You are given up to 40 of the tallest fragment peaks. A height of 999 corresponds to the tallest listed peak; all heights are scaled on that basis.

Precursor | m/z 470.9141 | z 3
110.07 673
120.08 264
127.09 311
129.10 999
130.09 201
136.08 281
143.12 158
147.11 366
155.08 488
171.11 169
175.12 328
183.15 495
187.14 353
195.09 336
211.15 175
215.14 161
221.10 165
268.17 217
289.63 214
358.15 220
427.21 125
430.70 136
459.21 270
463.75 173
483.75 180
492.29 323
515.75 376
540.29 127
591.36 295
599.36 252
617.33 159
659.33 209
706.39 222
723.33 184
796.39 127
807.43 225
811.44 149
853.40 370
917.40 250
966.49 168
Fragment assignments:
| m/z | ion |
|---|---|
| 110.07 | H immonium |
| 136.08 | Y immonium |
| 143.12 | a(2) |
| 171.11 | b(2) |
| 175.12 | y(1) |
| 268.17 | b(3) |
| 427.21 | y(7)-CH4SO 2+ |
| 430.70 | y(6) 2+ |
| 459.21 | y(7) 2+ |
| 483.75 | y(8)-CH4SO 2+ |
| 515.75 | y(8) 2+ |
| 659.33 | y(5)-CH4SO |
| 723.33 | y(5) |
| 796.39 | y(6)-CH4SO |
| 853.40 | y(7)-CH4SO |
| 917.40 | y(7) |
| 966.49 | y(8)-CH4SO |
Ranked matches: {"IGPILGHTM[+15.9949]HYR": "toss-up, 50%", "IGPLLGHTM[+15.9949]HYR": "toss-up, 50%"}
These differ only by I and L, which have the same mass.

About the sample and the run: Source species: Triticum aestivum. Protoplasts harvested 16 h after transfection, lysed, immunoprecipitated on beads, glycine elution; SDS lysis, overnight trypsin digestion, C18 desalting; nanoLC (Easy nLC) Q Exactive LC-MS/MS, data-dependent acquisition. Sample conditions: material: protoplasts; genotype: transient expression of TaSGT1-GFP; treatment: bait TaSGT1-GFP; time: 16 h after transfection; extract: immunoprecipitation eluate. The proteins had been digested by trypsin. The experiment used HCD for fragmentation.